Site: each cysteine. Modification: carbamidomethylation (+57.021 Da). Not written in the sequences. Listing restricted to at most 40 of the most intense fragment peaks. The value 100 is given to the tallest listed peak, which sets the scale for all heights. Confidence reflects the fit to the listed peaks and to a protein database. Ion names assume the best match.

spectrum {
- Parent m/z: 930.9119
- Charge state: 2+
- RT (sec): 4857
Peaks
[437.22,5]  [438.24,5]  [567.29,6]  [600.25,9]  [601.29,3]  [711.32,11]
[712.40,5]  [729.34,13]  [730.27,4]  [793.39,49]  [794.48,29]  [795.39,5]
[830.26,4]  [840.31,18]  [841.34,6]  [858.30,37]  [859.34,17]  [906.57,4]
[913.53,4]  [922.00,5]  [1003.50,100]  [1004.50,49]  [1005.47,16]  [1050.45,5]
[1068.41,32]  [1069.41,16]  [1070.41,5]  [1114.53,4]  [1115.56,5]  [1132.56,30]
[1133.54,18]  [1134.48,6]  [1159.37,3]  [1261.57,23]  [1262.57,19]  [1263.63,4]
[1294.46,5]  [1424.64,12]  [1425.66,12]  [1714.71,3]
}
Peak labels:
- b4, 437.22
- y4, 438.24
- y5, 567.29
- b5, 600.25
- b5 13C, 601.29
- b6-H2O, 711.32
- b6-H2O 13C, 712.40
- b6, 729.34
- b6 13C, 730.27
- y7, 793.39
- a7, 830.26
- b7-H2O, 840.31
- b7-H2O 13C, 841.34
- b7, 858.30
- b7 13C, 859.34
- y8, 906.57
- p-H2O^2+, 922.00
- y9, 1003.50
- y9 13C, 1004.50
- b9-H2O, 1050.45
- b9, 1068.41
- b9 13C, 1069.41
- y10-H2O, 1114.53
- y10-NH3, 1115.56
- y10, 1132.56
- y10 13C, 1133.54
- y11, 1261.57
- y11 13C, 1262.57
- b11, 1294.46
- y12, 1424.64
- y12 13C, 1425.66
- b15, 1714.71
Interpretation: SGEYYEEPLPEEGYAK (very high, 99%)
Modifications: none | Mass error: -0.5 ppm | Explained intensity: 88% | Cleavages seen: 9 of 15 | Protein's organism: Magallana gigas | Observed mass: 1859.809 Da | Order not shown by the fragments: S1-Y4, P10-E11, G13-A15

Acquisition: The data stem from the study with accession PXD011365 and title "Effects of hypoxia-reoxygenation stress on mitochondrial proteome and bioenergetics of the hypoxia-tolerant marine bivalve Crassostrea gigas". Origin (species): Magallana gigas. The sample: material: gill mitochondria; extract: phosphoprotein-enriched mitochondrial proteins. The proteins had been digested by trypsin. Ions fragmented via CID. The fragment scans are low resolution (about ±0.5 m/z).